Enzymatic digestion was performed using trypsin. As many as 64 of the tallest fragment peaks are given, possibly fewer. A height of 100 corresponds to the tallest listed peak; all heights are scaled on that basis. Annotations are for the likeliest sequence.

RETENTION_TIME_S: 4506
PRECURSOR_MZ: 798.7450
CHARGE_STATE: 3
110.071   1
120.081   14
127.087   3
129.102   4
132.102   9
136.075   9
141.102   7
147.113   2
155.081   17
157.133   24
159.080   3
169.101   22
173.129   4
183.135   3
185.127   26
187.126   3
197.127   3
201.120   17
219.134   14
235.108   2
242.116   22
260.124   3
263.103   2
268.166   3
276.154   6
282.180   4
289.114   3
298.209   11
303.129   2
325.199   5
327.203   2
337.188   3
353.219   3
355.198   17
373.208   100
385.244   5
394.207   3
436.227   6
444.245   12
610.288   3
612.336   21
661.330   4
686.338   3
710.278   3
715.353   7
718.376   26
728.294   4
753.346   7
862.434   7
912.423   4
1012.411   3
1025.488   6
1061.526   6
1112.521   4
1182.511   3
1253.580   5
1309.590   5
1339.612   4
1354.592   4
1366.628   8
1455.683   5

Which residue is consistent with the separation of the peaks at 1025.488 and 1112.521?
Measured gap 87.033 versus residue mass 87.032: a match to serine (S).

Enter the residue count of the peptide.
25 residues long.

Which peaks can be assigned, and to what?
imm F = 120.08; internal-PG-CO = 127.09; y1 = 132.10; imm Y = 136.08; internal-PG = 155.08; a2 = 157.13; b2 = 185.13; y2-H2O = 201.12; y2 = 219.13; internal-DF-CO = 235.11; internal-DF = 263.10; y3 = 276.15; internal-LPA = 282.18; b3 = 298.21; internal-SNT = 303.13; internal-PAAP = 337.19; internal-LPAA = 353.22; y4-H2O = 355.20; y4 = 373.21; b4 = 385.24; internal-PAAPG = 394.21; y5 = 444.25; y7 = 612.34; b8 = 715.35; b9 = 862.43; b10 = 1025.49; b11 = 1112.52; b13-H2O = 1309.59; b14-H2O = 1366.63; b15 = 1455.68

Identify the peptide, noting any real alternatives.
AIISGSADFYSNTGALTLPAAPGSL
Assignment confidence: 0.99